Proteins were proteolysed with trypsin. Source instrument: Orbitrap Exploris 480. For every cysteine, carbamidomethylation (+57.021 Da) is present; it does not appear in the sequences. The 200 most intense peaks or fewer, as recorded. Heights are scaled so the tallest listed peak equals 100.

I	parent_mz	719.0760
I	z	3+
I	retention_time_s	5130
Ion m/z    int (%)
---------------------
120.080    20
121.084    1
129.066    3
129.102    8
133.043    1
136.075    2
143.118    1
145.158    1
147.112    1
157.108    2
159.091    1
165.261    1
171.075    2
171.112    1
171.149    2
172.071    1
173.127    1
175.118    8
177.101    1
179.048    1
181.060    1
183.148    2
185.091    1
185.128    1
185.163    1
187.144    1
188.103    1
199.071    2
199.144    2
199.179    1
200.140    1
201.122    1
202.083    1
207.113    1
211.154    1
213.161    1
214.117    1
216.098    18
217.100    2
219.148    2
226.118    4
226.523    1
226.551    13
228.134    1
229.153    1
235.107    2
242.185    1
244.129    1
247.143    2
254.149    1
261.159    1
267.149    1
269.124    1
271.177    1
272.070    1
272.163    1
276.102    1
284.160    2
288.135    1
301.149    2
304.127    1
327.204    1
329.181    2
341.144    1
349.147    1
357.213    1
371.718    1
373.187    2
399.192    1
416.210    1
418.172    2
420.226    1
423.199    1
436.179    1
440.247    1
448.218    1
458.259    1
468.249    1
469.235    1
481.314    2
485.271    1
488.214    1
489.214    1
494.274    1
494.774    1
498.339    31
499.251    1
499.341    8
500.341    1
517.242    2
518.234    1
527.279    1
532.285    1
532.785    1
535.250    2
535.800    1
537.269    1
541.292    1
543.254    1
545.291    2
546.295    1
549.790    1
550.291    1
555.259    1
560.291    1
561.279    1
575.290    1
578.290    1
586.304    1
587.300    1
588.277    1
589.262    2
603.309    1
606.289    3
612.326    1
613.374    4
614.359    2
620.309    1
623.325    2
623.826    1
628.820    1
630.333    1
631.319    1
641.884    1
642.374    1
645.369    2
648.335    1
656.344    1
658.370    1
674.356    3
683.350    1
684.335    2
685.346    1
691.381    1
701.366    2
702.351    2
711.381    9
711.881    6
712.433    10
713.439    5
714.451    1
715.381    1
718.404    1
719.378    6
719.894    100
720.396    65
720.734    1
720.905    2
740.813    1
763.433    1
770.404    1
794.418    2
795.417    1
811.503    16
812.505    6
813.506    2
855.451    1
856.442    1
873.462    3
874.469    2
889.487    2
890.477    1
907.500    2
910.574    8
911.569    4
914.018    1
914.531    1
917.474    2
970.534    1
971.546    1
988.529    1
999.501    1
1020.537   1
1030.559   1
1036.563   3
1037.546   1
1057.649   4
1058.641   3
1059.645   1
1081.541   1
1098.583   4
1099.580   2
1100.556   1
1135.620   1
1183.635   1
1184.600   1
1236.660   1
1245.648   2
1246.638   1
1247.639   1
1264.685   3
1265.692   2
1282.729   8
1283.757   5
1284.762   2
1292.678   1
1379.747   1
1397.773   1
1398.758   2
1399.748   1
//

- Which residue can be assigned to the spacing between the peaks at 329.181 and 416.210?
  Here the gap is 87.029, a match for serine (S) with its residue mass of 87.032.

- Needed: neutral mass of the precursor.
  From (m/z − 1.00728) × 3 we get 2154.206 Da.

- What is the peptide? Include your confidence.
  TNLSTLKDPQFVVVDPLLR
Reliability: very high

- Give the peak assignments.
  175.118  y1
498.339  y4
613.374  y5
712.433  y6
811.503  y7
910.574  y8
1057.649  y9
1282.729  y11
641.884  y11++
1397.773  y12
763.433  y13++
914.018  y16++
216.098  b2
329.181  b3
416.210  b4
873.462  b8
1098.583  b10
549.790  b10++
1245.648  b11
623.325  b11++
157.108  y1-H2O
271.177  y2-NH3
481.314  y4-NH3
1379.747  y12-H2O
199.071  b2-NH3
399.192  b4-NH3
499.251  b5-H2O
612.326  b6-H2O
855.451  b8-H2O
856.442  b8-NH3
1081.541  b10-NH3
188.103  a2
171.149  internal VV-CO
173.127  internal LS-CO
199.144  internal VV
200.140  internal NL-CO
201.122  internal LS
219.148  internal FV-CO
226.118  internal PQ
228.134  internal NL
242.185  internal LK
244.129  internal KD
247.143  internal FV
341.144  internal DPQ
357.213  internal LKD
373.187  internal PQF
458.259  internal TLKD
469.235  internal KDPQ
488.214  internal DPQF
120.080  immonium F
121.084  immonium F M+1
217.100  b2 M+1
489.214  internal DPQF M+1
499.341  y4 M+1
500.341  y4 M+2
550.291  b10++ M+1
623.826  b11++ M+1
713.439  y6 M+1
812.505  y7 M+1
813.506  y7 M+2
874.469  b8 M+1
911.569  y8 M+1
1099.580  b10 M+1

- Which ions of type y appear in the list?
  y1, y4, y5, y6, y7, y8, y9, y11, y12, y13 and y16.

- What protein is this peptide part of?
  Fervidolysin (fls, Q93LQ6), residues 592 to 610.

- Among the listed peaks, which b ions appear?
  b2, b3, b4, b8, b10 and b11.